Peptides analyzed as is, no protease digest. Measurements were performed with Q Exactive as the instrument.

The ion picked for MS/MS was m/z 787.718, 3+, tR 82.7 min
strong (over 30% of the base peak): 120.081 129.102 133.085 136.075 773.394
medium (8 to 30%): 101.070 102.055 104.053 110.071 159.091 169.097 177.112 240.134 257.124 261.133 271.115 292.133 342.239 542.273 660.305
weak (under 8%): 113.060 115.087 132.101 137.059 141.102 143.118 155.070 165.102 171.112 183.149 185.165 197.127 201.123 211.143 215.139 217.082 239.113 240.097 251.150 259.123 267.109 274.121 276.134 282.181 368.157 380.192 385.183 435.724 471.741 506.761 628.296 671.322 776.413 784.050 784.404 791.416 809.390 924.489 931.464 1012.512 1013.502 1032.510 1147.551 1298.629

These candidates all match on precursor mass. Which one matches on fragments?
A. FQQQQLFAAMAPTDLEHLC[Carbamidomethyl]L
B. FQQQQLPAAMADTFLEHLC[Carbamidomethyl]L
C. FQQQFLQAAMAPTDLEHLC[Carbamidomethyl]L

Answer: B (FQQQQLPAAMADTFLEHLC[Carbamidomethyl]L).

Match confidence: confident
Ion assignments: 132.10 [y(1)], 292.13 [y(2)], 542.27 [y(4)], 671.32 [y(5)], 784.40 [y(6)], 931.46 [y(7)], 1032.51 [y(8)], 1147.55 [y(9)], 276.13 [b(2)], 660.31 [b(5)], 773.39 [b(6)], 1012.51 [b(9)], 274.12 [y(2)-H2O], 240.13 [internal-PAA], 282.18 [internal-LPA], 380.19 [internal-LEH], 385.18 [internal-QQQ], 101.07 [Q immonium], 102.06 [E immonium], 104.05 [M immonium], 110.07 [H immonium], 120.08 [F immonium]